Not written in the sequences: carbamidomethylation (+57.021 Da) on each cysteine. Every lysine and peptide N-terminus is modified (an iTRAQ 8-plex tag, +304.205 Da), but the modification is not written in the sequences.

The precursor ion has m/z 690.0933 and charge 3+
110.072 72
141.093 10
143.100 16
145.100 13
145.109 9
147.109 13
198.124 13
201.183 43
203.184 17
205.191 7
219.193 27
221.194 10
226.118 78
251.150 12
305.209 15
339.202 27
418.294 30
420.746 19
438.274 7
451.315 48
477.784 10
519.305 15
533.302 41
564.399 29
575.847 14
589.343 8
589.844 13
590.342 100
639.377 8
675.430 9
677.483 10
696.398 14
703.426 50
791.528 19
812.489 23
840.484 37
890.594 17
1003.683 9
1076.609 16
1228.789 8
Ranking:
* IGDLHPQIVNLLK [very high, 99%]
Theoretical neutral mass: 2067.2666 Da; Mass error: -4.1 ppm; Bond coverage: 10 of 12; Measured neutral mass: 2067.258 Da
Annotated peaks:
mz,ion
590.342,b3
226.118,int PQ
110.072,imm H
703.426,b4
451.315,y1
533.302,b7^2
840.484,b5
418.294,b1
564.399,y2
339.202,int PQI
812.489,a5
791.528,y4
420.746,b5^2
890.594,y5
305.209,cleaved tag
696.398,b10^2
589.844,b8^2
198.124,int PQ-CO
251.150,int LH
677.483,y3
675.430,a4
1003.683,y6
639.377,b9^2
1228.789,y8

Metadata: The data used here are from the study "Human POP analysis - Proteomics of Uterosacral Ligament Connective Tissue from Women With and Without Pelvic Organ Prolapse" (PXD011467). The sample originates from Homo sapiens. The study looks for proteins that differ in uterosacral ligament connective tissue between women with pelvic organ prolapse and control women. Tissue from four prolapse patients and four controls was labelled with iTRAQ, and the labelled samples were pooled and analysed together; candidates were checked by western blot. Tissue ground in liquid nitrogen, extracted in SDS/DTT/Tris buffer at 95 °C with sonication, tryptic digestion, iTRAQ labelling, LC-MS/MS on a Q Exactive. Conditions of this sample: material: uterosacral ligament connective tissue. The protease used was trypsin. Acquired on Q Exactive.